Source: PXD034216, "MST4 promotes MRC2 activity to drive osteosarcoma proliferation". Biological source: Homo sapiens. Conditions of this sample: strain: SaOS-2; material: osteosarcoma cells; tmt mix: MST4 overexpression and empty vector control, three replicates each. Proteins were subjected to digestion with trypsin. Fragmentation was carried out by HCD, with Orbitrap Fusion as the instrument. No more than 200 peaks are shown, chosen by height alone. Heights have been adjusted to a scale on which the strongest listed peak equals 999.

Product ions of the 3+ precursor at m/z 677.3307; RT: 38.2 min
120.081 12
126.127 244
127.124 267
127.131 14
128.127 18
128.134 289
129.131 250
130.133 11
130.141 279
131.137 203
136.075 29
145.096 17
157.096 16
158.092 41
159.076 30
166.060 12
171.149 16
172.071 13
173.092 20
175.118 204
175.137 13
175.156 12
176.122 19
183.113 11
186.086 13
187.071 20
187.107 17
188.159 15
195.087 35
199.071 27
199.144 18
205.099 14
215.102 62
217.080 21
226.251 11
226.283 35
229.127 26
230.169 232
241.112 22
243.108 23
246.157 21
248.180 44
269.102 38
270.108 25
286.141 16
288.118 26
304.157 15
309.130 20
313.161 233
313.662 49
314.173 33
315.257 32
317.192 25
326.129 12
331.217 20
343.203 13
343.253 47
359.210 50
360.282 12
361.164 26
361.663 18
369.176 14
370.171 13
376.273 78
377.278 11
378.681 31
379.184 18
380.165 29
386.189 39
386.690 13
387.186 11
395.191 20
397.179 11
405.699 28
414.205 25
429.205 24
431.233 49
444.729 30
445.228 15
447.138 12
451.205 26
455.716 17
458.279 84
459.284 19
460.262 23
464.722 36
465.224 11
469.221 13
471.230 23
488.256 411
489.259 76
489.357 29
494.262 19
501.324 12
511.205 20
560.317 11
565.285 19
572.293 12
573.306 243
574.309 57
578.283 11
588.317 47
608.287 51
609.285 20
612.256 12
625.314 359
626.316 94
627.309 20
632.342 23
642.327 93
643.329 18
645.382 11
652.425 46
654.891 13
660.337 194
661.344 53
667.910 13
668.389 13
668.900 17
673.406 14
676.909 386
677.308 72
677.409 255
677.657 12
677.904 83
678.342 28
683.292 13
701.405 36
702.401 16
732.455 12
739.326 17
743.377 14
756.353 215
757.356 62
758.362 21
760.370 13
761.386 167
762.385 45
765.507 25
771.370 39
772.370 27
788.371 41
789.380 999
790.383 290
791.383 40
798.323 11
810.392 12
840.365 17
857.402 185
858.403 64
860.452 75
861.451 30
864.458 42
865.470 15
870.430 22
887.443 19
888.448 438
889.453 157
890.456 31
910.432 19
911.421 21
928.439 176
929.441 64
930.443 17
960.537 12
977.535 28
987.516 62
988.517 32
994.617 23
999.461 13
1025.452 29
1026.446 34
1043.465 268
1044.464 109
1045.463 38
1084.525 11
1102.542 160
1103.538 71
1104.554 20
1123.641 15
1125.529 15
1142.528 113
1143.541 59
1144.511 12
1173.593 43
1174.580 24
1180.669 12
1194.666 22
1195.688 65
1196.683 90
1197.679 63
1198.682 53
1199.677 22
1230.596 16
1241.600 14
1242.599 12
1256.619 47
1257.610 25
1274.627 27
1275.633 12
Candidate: (tmt)-IDDSEVVDATMHGNAAR
ID confidence: high
Calculated monoisotopic mass: 2028.9738 Da
Explained intensity: 77%
Protein: Histone-lysine N-methyltransferase 2A (KMT2A, Q03164)
Stretches of unproven order: none
Annotation:
126.127 reporter ion
127.124 reporter ion
127.131 reporter ion
128.127 reporter ion
128.134 reporter ion
129.131 reporter ion
130.133 reporter ion
130.141 reporter ion
131.137 reporter ion
145.096 internal-AT-CO
158.092 y_1-NH3
159.076 internal-DA-CO
171.149 internal-VV-CO
172.071 internal-GN
173.092 internal-AT
175.118 y_1
176.122 y_1 iso1
186.086 internal-NA
187.071 internal-DA
187.107 internal-VD-CO
195.087 internal-HG
199.071 internal-SE-H2O
199.144 internal-VV
215.102 internal-VD
217.080 internal-SE
229.127 y_2-NH3
230.169 intact tag
243.108 internal-GNA
246.157 y_2
270.108 internal-DAT-H2O
286.141 internal-VDA
288.118 internal-DAT
309.130 internal-HGN
313.161 y_6 2+
313.662 y_6 2+ iso1
315.257 a_1
317.192 y_3
326.129 internal-MHG
343.253 b_1
370.171 y_7-NH3 2+
378.681 y_7 2+
379.184 y_7 2+ iso1
380.165 internal-HGNA
387.186 internal-VDAT
414.205 y_4-NH3
429.205 y_8 2+
431.233 y_4
455.716 y_9-H2O 2+
458.279 b_2
459.284 b_2 iso1
464.722 y_9 2+
465.224 y_9 2+ iso1
471.230 y_5-NH3
488.256 y_5
489.259 y_5 iso1
573.306 b_3
574.309 b_3 iso1
608.287 y_6-NH3
609.285 y_6-NH3 iso1
625.314 y_6
626.316 y_6 iso1
632.342 a_4
642.327 b_4-H2O
643.329 b_4-H2O iso1
660.337 b_4
661.344 b_4 iso1
739.326 y_7-NH3
756.353 y_7
757.356 y_7 iso1
758.362 y_7 iso2
761.386 a_5
762.385 a_5 iso1
771.370 b_5-H2O
772.370 b_5-H2O iso1
789.380 b_5
790.383 b_5 iso1
791.383 b_5 iso2
857.402 y_8
858.403 y_8 iso1
860.452 a_6
861.451 a_6 iso1
870.430 b_6-H2O
888.448 b_6
889.453 b_6 iso1
890.456 b_6 iso2
910.432 y_9-H2O
928.439 y_9
929.441 y_9 iso1
930.443 y_9 iso2
987.516 b_7
988.517 b_7 iso1
1025.452 y_10-H2O
1026.446 y_10-NH3
1043.465 y_10
1044.464 y_10 iso1
1045.463 y_10 iso2
1084.525 b_8-H2O
1102.542 b_8
1103.538 b_8 iso1
1142.528 y_11
1143.541 y_11 iso1
1241.600 y_12
1242.599 y_12 iso1
1256.619 b_10-H2O
1274.627 b_10
1275.633 b_10 iso1